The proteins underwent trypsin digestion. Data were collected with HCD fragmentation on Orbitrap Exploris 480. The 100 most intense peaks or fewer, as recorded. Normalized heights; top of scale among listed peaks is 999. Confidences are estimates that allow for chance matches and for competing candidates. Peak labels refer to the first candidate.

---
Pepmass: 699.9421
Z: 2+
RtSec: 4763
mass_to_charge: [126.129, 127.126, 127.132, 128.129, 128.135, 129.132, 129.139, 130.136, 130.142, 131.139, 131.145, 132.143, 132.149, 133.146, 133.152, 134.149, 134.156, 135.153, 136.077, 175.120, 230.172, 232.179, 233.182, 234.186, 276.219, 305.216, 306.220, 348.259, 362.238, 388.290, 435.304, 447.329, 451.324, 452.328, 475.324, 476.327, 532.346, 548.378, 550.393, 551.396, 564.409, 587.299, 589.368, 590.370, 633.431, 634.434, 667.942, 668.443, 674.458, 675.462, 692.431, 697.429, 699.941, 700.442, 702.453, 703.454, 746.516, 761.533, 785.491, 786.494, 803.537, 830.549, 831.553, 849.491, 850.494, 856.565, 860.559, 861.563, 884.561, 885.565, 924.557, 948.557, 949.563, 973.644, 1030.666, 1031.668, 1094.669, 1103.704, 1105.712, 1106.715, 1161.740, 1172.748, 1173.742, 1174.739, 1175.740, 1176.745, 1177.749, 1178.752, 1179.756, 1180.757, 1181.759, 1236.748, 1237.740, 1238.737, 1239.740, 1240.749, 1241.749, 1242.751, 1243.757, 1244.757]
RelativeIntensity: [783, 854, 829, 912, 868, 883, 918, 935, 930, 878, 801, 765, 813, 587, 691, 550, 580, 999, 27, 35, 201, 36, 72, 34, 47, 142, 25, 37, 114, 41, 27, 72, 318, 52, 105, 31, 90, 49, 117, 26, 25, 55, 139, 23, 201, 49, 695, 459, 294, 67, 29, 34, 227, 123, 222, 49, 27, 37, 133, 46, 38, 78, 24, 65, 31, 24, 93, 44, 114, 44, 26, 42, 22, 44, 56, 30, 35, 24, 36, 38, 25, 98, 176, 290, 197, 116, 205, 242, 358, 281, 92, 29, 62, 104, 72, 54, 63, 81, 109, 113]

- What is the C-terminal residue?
  K, that is, lysine.

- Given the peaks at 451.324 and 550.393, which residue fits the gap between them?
  Observed difference: 99.069. Matching residue: valine (V). Residue mass: 99.068.

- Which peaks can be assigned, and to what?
  126.129 -> tag reporter | 127.126 -> tag reporter | 127.132 -> tag reporter | 128.129 -> tag reporter | 128.135 -> tag reporter | 129.132 -> tag reporter | 129.139 -> tag reporter | 130.136 -> tag reporter | 130.142 -> tag reporter | 131.139 -> tag reporter | 131.145 -> tag reporter | 132.143 -> tag reporter | 132.149 -> tag reporter | 133.146 -> tag reporter | 133.152 -> tag reporter | 134.149 -> tag reporter | 134.156 -> tag reporter | 135.153 -> tag reporter | 305.216 -> cleaved tag | 306.220 -> cleaved tag 13C | 362.238 -> b1 | 447.329 -> a2 | 451.324 -> y1 | 452.328 -> y1 13C | 475.324 -> b2 | 476.327 -> b2 13C | 532.346 -> b3 | 550.393 -> y2 | 551.396 -> y2 13C | 589.368 -> b4 | 590.370 -> b4 13C | 633.431 -> y3-64 | 634.434 -> y3-64 13C | 667.942 -> p-64^2+ | 668.443 -> p-64^2+ 13C | 674.458 -> a5 | 675.462 -> a5 13C | 697.429 -> y3 | 699.941 -> p^2+ | 700.442 -> p^2+ 13C | 702.453 -> b5 | 703.454 -> b5 13C | 746.516 -> y4-64 | 785.491 -> b6-64 | 786.494 -> b6-64 13C | 803.537 -> y5-64 | 849.491 -> b6 | 850.494 -> b6 13C | 860.559 -> y6-64 | 861.563 -> y6-64 13C | 884.561 -> b7-64 | 885.565 -> b7-64 13C | 924.557 -> y6 | 948.557 -> b7 | 949.563 -> b7 13C | 973.644 -> y7-64

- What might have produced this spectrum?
  * [TMTpro]-GLGGIM[Oxidation]VK[TMTpro] (99%)

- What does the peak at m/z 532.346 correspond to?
  At m/z 532.346 the ion is b3, which denotes the first 3 residues (GLG), charge 1+.

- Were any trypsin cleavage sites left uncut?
  No.

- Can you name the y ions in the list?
  y1, y2, y3 and y6.